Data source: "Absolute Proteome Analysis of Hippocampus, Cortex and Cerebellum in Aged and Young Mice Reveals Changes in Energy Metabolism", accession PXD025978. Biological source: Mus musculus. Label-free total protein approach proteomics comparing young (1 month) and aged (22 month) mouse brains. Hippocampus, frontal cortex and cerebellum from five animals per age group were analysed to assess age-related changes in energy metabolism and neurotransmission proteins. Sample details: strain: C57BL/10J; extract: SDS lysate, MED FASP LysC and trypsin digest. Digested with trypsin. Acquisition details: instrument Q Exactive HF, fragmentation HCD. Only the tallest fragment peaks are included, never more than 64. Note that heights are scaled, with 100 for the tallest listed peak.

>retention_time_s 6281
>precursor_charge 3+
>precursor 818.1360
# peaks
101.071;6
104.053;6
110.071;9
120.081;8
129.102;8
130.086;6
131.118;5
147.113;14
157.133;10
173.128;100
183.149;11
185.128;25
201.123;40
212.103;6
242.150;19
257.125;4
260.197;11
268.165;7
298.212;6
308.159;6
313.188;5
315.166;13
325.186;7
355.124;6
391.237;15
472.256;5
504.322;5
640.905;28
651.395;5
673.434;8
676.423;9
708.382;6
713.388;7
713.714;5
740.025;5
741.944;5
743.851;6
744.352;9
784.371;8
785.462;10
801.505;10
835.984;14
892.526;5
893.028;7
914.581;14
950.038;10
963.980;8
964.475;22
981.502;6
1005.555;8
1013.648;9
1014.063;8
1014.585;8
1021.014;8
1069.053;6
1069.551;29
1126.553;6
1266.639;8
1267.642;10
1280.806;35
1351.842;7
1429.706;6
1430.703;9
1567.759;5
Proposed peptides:
#1 LALQQDLTSMAPGLVIQAVRVTK, probability 99%
Theoretical neutral mass: 2451.3883 Da | Error: -0.9 ppm | Protein match: Erlin-2 (Erlin2, Q8BFZ9) | Residues: 150-172 | Protein's organism: Mus musculus | Neutral mass: 2451.386 Da
Matched peaks:
| m/z | ion |
|---|---|
| 101.071 | imm(Q) |
| 104.053 | imm(M) |
| 129.102 | y1-H2O+ |
| 130.086 | y1-NH3+ |
| 147.113 | y1+ |
| 157.133 | a2+ |
| 185.128 | b2+ |
| 268.165 | int PGL |
| 298.212 | b3+ |
| 313.188 | int ALQ |
| 640.905 | y12++ |
| 673.434 | y6+ |
| 676.423 | y13++ |
| 741.944 | y14++ |
| 785.462 | y15++ |
| 835.984 | y16++ |
| 892.526 | y17++ |
| 893.028 | y17++ M+1 |
| 914.581 | y8+ |
| 950.038 | y18++ |
| 1005.555 | y19-NH3++ |
| 1013.648 | y9+ |
| 1014.063 | y19++ |
| 1280.806 | y12+ |
| 1351.842 | y13+ |